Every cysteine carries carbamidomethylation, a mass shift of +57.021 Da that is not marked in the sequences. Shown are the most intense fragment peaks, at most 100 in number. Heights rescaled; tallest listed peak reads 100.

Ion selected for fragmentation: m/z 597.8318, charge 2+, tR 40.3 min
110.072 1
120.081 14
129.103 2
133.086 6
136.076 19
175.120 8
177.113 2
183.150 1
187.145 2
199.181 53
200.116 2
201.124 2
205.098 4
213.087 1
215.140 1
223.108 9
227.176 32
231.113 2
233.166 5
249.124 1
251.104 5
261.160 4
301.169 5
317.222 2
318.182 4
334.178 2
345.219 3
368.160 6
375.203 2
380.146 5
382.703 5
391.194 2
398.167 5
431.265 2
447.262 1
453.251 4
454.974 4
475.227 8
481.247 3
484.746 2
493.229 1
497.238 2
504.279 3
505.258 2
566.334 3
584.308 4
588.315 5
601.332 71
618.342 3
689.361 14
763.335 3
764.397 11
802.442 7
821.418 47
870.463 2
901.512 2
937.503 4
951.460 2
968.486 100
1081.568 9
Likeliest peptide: ILFGYPLSER
Confidence: 0.99
Alternatives: none found
Formula: C57H87N13O15
Monoisotopic mass: 1193.6445 Da
Cleavages seen: 8 of 9
Source protein: Ankyrin repeat domain-containing protein 12 (ANKRD12, Q6UB98)
Measured neutral mass: 1193.649 Da
Residues the ladder does not order: S8-E9
Ion assignments: 175.120 y1 +R, 391.194 y3 +SE, 504.279 y4 +L, 601.332 y5 +P, 301.169 y5++, 764.397 y6 +Y, 382.703 y6++, 821.418 y7 +G, 968.486 y8 +F, 484.746 y8++, 1081.568 y9 +L, 227.176 b2 +IL, 431.265 b4 +FG, 584.308 y5-NH3, 951.460 y8-NH3, 199.181 a2, 201.124 int LS, 205.098 int FG, 233.166 int LF-CO, 261.160 int LF, 318.182 int LFG, 368.160 int FGY, 481.247 int LFGY, 120.081 immonium F, 136.076 immonium Y

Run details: Sampled organism(s): Homo sapiens. These are HCD spectra.